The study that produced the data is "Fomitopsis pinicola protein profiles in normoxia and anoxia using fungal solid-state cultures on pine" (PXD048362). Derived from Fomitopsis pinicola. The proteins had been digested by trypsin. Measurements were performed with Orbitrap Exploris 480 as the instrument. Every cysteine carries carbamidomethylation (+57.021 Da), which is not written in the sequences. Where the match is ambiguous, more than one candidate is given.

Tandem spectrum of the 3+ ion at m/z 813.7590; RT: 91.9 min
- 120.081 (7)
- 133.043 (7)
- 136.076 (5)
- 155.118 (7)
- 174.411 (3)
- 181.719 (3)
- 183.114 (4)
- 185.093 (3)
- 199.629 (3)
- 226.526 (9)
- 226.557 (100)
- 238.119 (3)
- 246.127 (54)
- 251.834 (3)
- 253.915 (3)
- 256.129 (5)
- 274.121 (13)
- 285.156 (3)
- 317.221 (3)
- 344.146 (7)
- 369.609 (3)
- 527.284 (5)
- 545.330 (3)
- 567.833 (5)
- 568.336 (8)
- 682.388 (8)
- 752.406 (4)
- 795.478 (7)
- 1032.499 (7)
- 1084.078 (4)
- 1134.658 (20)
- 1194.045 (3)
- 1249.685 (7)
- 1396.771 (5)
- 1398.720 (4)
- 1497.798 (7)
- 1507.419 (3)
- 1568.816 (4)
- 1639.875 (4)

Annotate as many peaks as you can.
120.08 Imm-F, 133.04 a1, 185.09 internal PS, 238.12 internal PSA-H2O, 246.13 a2, 256.13 internal PSA, 274.12 b2, 317.22 y3, 527.28 internal PSATGL, 545.33 y5, 567.83 y10++, 682.39 y6, 795.48 y7, 1134.66 y10, 1249.69 y11, 1396.77 y12, 1497.80 y13, 1568.82 y14, 1639.88 y15

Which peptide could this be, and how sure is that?
1. CLPSATGLAATFDPELIHEVGLK (high, 99%)